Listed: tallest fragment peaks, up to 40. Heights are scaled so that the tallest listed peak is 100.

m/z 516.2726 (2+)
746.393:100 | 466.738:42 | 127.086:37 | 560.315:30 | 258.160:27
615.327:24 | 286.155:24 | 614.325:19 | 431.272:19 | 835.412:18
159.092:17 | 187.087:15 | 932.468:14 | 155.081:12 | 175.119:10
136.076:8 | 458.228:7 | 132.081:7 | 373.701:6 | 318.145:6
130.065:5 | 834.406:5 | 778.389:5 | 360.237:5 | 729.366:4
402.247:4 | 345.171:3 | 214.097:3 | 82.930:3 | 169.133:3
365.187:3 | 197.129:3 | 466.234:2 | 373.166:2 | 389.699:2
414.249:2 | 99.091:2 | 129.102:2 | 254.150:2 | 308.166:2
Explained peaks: y1+ +R at 175.12 | y3+ +GK at 360.24 | y4+ +A at 431.27 | y5+ +E at 560.32 | y6+ +W at 746.39 | y6++ at 373.70 | y7+ +W at 932.47 | y7++ at 466.74 | b2+ +VW at 286.16 | y4-NH3+ at 414.25 | y6-NH3+ at 729.37 | y6-NH3++ at 365.19 | y7-NH3++ at 458.23 | a2+ at 258.16 | int. WW-CO at 345.17 | int. WW at 373.17 | imm(W) at 159.09
Ranked matches:
* VWWEAGKR [very high, 99%]
PTMs: none | Formula: C49H70N14O11 | Monoisotopic mass: 1030.5348 Da | Precursor mass error: -4.1 ppm | Matched intensity: 63% | Cleavages seen: 6 of 7 | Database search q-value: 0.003 | Residues the ladder does not order: G6-K7
Probably co-isolated: VPGYPDNIR [z=2] - b2+ at 197.13 | b3+ at 254.15 | y3+ at 402.25 | y5+ at 614.33 | y7+ at 834.41

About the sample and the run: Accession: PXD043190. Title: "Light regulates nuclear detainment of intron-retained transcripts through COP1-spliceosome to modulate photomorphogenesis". Taxon: Arabidopsis thaliana. The sample: genotype: DCS1 overexpression (YFP tag); treatment: immunoprecipitation bait DCS1 (YFP tag). Protein digestion was performed with trypsin. Note that the data were acquired on Orbitrap Fusion with HCD fragmentation.